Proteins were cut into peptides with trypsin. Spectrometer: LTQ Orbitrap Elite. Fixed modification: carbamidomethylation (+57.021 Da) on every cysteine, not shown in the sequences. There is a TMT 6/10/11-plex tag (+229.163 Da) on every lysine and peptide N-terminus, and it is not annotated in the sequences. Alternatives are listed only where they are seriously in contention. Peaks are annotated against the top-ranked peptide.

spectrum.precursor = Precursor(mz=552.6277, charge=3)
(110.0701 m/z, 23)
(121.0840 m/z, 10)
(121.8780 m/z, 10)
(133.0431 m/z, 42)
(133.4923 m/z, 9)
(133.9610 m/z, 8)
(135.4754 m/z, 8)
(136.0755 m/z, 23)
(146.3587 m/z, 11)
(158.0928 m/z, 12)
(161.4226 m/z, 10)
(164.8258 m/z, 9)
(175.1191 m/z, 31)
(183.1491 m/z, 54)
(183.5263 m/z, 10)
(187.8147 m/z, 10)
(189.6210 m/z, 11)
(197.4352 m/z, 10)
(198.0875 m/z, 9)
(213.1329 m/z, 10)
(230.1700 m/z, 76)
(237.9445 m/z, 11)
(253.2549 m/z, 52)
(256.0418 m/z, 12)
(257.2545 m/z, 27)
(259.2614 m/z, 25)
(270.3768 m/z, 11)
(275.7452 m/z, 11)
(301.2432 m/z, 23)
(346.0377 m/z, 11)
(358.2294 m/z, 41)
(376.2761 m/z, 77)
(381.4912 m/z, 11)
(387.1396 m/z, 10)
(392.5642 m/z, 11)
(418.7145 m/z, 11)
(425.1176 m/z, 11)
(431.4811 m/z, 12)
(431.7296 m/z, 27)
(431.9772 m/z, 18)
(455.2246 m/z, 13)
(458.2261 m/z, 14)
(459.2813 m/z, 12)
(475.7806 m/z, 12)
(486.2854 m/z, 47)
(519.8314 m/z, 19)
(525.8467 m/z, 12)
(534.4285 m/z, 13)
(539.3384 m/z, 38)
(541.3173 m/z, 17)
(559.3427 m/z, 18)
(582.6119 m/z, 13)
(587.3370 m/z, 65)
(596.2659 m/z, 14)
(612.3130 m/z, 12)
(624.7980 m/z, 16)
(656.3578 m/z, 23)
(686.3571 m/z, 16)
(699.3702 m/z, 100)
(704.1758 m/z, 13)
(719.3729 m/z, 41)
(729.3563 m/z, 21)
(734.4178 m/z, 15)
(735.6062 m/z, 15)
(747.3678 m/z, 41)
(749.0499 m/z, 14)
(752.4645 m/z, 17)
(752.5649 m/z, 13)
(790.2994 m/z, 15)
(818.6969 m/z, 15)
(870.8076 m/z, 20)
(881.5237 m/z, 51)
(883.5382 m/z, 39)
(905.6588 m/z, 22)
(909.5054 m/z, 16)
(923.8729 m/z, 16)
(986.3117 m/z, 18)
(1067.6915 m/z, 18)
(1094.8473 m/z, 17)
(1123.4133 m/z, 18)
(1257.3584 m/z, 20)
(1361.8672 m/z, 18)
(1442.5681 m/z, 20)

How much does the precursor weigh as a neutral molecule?
From (m/z − 1.00728) × 3 we get 1654.861 Da.

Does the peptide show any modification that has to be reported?
Negative.

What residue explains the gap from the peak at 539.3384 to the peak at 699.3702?
The step is 160.0318; cysteine (C) with carbamidomethylation has residue mass 160.0306 and matches it.

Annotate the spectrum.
{"y1": 376.2761, "y2": 539.3384, "y3": 699.3702, "y5": 909.5054, "b1": 358.2294, "b2": 486.2854, "b3": 587.3370, "b4": 747.3678, "b4-H2O": 729.3563, "a3": 559.3427, "a4": 719.3729, "imm. C(cam)": 133.0431, "imm. Y": 136.0755, "whole tag": 230.1700}

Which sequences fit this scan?
1. QQTCPICYK [confident, 99%]